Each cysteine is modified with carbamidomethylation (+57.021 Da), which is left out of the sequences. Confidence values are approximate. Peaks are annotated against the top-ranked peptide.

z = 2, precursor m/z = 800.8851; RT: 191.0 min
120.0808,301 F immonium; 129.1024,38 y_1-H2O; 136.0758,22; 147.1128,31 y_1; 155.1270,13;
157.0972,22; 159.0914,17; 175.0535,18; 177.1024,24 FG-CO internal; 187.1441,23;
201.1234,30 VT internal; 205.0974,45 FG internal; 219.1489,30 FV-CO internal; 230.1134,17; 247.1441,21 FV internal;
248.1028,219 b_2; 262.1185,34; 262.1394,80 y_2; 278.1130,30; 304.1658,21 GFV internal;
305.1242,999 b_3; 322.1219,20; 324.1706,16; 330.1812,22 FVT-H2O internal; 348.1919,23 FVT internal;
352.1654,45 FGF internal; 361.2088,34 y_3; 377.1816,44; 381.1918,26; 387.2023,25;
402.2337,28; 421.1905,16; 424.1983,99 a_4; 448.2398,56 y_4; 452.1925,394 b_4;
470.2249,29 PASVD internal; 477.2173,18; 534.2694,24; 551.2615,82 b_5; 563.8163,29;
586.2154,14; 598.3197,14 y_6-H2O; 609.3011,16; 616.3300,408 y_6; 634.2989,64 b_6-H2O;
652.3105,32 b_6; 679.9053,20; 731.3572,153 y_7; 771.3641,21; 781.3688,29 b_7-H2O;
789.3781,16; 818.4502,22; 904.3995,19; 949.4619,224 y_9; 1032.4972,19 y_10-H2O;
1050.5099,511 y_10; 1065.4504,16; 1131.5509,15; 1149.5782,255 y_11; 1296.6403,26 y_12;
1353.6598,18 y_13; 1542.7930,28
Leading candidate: [Carbamyl]-GFGFVTFADPASVDK [99%]
Mods: carbamylation on the N-terminus | Calculated mass: 1599.7569 Da | Bond coverage: 11 of 14 | Stretches of unproven order: G1-F2, F7-A8, P10-A11

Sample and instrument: This one is from Homo sapiens. The study asks how loss of mitochondrial DNA affects the whole cell by comparing rho0 cells with their parental osteosarcoma line 143B.TK-. Proteome, phosphoproteome and ubiquitinome were quantified by SILAC with label-swap replicates, so each run holds a mix of both cell lines. Targeted metabolomics by MRM was done alongside. Sample conditions: material: cells; strain: 143B.TK- and its rho0 derivative (mixed); method: SILAC labelling, Q Exactive; silac mix: rho0 cells versus parental 143B.TK- cells. Cleavage enzyme: trypsin. Fragmentation mode: HCD.